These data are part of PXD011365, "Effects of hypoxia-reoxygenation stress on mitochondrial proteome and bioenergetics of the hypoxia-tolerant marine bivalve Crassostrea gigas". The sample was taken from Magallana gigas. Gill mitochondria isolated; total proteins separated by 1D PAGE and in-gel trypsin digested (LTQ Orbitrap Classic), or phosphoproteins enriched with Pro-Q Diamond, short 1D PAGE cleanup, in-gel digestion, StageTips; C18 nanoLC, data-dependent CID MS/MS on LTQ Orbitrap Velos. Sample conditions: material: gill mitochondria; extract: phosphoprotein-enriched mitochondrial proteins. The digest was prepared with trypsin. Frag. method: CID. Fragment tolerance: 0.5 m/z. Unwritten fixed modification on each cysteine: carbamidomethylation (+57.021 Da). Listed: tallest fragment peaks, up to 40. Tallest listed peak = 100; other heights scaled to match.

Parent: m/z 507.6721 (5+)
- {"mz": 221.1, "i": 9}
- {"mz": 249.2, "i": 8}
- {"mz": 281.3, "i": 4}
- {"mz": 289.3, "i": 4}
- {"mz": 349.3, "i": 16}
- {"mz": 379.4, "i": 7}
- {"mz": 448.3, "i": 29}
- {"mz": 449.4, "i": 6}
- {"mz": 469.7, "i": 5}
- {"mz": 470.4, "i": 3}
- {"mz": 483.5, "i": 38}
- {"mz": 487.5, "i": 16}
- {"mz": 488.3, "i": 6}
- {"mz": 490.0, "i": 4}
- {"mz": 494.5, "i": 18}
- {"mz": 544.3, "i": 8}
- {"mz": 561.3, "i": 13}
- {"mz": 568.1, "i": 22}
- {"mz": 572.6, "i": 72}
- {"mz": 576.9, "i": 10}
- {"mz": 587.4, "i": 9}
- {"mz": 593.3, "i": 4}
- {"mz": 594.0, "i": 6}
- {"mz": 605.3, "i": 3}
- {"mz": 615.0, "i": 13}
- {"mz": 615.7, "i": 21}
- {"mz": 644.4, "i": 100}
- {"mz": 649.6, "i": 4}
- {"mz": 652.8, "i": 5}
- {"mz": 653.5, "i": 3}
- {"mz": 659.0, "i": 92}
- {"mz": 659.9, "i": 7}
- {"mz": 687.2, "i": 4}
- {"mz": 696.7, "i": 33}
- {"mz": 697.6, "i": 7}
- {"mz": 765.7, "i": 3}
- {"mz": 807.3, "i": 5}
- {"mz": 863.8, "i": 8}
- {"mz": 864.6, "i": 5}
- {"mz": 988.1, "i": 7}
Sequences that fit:
#1 TFLGSVSDYILHHAHVPVLVCR(+14.02): 0.40
Neutral mass: 2533.324 Da
What each peak is:
y2: 349.3
y3: 448.3
y4: 561.3
y4(2+): 281.3
y6(2+): 379.4
y14(3+): 576.9
y15(3+): 615.0
y16(3+): 644.4
b2: 249.2
b6: 605.3
b19(3+): 696.7
y4-NH3: 544.3
b6-H2O: 587.4
a2: 221.1
y3 isotope: 449.4